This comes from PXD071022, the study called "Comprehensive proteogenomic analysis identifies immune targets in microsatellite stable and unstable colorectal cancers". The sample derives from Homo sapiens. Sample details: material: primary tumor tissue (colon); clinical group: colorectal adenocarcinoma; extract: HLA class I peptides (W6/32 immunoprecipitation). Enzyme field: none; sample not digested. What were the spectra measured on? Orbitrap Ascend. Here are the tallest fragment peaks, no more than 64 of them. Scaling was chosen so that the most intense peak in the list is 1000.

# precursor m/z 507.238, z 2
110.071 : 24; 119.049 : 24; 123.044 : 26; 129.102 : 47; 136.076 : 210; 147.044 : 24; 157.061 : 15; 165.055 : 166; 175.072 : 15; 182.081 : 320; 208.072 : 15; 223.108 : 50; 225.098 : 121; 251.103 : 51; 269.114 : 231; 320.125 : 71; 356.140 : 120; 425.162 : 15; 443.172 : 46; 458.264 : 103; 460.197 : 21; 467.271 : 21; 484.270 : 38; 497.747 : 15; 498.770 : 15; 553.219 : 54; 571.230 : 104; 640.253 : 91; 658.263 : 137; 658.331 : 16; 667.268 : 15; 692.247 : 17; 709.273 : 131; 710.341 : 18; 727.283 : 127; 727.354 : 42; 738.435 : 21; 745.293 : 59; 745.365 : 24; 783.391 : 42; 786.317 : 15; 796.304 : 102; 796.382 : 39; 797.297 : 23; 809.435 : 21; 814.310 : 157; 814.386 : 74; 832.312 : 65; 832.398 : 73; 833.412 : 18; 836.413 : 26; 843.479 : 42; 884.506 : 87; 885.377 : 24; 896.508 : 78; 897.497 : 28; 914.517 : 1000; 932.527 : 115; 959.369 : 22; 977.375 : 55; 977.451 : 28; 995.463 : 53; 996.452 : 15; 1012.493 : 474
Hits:
1. KAFHSSSSY, very strong
Modified residues: none | Monoisotopic mass: 1012.4614 Da | Cleavages seen: 7 of 8 | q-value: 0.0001 | From protein: Zinc finger protein 700 (ZNF700, Q9H0M5) | Species: Homo sapiens | Order not fixed by the main ion series: A2-F3
Peak identities: imm(H) 110.071, imm(Y) 136.076, y1 182.081, y2-H2O 251.103, y2 269.114, y3 356.140, y4-H2O 425.162, y4 443.172, b4 484.270, b6 658.331, y6 667.268, b7-H2O 727.354, b7 745.365, b8-H2O 814.386, b8 832.398, y8 885.377